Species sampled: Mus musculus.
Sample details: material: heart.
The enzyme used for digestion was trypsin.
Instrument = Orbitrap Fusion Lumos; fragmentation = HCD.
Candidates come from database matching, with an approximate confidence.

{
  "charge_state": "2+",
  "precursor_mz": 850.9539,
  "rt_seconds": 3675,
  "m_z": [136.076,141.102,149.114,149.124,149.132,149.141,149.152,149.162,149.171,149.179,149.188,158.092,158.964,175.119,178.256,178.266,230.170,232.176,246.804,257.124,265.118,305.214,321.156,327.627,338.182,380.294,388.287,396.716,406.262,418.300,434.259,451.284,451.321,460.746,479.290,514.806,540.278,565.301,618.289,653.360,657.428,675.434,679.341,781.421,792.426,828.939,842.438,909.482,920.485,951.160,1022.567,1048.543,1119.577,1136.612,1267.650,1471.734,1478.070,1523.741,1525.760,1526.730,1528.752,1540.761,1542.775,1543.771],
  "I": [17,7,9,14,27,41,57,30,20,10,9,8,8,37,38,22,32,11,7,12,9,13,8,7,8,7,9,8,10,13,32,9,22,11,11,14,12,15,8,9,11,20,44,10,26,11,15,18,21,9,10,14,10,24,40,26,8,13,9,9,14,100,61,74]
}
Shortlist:
* (+304.21)-EMNIQQLTTYR (99%)
Theoretical neutral mass: 1699.8888 Da
Precursor mass error: +2.6 ppm
Matched intensity: 32%
Protein: Calretinin (Calb2, Q08331)
Species: Mus musculus
Measured neutral mass: 1699.893 Da
Fragment assignments: Imm-Y 136.076, y1-17 158.092, y1 175.119, intact tag 305.214, y2-17 321.156, y2 338.182, a1 406.262, b1 434.259, y4 540.278, b2 565.301, y5 653.360, b3 679.341, y6 781.421, b4 792.426, precursor-17^2+ 842.438, y7 909.482, b5 920.485, y8 1022.567, b6 1048.543, y9-17 1119.577, y9 1136.612, y10 1267.650